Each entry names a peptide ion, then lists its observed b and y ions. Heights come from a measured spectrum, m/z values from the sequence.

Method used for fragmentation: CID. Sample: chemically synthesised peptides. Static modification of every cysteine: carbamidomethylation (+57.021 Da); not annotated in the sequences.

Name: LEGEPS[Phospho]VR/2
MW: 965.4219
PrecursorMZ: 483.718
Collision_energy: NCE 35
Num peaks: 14
175.119 4 y1
243.134 64 b2
269.623 1 y4^2+
274.187 6 y2
300.155 6 b3
427.176 5 y7^2+
429.198 62 b4
441.186 14 y3
526.251 1 b5
538.238 72 y4
667.281 2 y5
724.303 100 y6
792.318 2 b7
853.345 3 y7

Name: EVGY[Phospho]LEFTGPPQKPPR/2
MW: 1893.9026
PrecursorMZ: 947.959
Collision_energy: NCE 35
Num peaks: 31
272.172 1 y2
369.224 59 y3
489.280 4 y9^2+
497.319 15 y4
529.169 6 b4
562.814 19 y10^2+
625.378 5 y5
627.336 20 y11^2+
642.253 7 b5
683.878 20 y12^2+
722.431 14 y6
763.850 6 b13^2+
771.296 13 b6
805.392 10 y13^2+
812.376 6 b14^2+
819.484 68 y7
833.903 32 y14^2+
860.903 6 b15^2+
876.505 100 y8
883.437 61 y15^2+
918.365 13 b7
977.553 61 y9
1019.412 10 b8
1076.434 9 b9
1124.621 44 y10
1253.664 21 y11
1366.748 10 y12
1398.598 8 b12
1526.693 16 b13
1623.745 1 b14
1720.798 4 b15

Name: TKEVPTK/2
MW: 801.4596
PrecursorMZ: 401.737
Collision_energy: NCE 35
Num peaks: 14
147.113 9 y1
222.644 2 y4^2+
230.150 21 b2
248.160 2 y2
328.684 3 b6^2+
345.213 33 y3
351.213 15 y6^2+
359.193 10 b3
444.282 18 y4
458.261 14 b4
555.314 14 b5
573.324 100 y5
656.361 10 b6
701.419 2 y6

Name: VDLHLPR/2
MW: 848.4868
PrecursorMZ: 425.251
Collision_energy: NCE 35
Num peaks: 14
175.119 3 y1
215.103 5 b2
233.126 2 b4^2+
261.661 31 y4^2+
272.172 24 y2
318.203 100 y5^2+
328.187 2 b3
375.716 28 y6^2+
385.256 44 y3
465.246 10 b4
522.315 28 y4
578.330 12 b5
635.399 11 y5
750.426 4 y6

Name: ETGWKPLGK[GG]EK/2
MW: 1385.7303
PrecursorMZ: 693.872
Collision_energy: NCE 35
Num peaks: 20
276.155 3 y2
288.119 2 b3
344.703 1 y5^2+
457.277 6 y7^2+
474.198 6 b4
518.293 2 y3
550.317 3 y8^2+
556.298 1 b9^2+
575.315 10 y4
578.827 15 y9^2+
602.293 2 b5
620.820 4 b10^2+
629.351 34 y10^2+
785.452 100 y6
812.430 4 b7
913.547 19 y7
1099.626 1 y8
1111.589 4 b9
1156.647 2 y9
1240.632 4 b10

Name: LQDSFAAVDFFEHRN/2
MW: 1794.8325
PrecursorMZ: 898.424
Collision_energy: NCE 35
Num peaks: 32
289.162 2 y2
357.177 11 b3
426.221 16 y3
444.209 2 b4
482.717 2 y7^2+
532.251 5 y8^2+
555.263 20 y4
567.770 26 y9^2+
591.277 8 b5
603.289 13 y10^2+
662.314 6 b6
676.823 5 y11^2+
702.332 25 y5
720.339 26 y12^2+
733.352 6 b7
754.346 3 b13^2+
777.852 20 y13^2+
832.420 100 b8
841.882 29 y14^2+
849.400 80 y6
947.447 19 b9
964.427 64 y7
1063.496 41 y8
1094.515 6 b10
1134.533 40 y9
1205.570 35 y10
1241.584 2 b11
1352.638 12 y11
1370.626 3 b12
1439.670 6 y12
1507.685 6 b13
1554.697 11 y13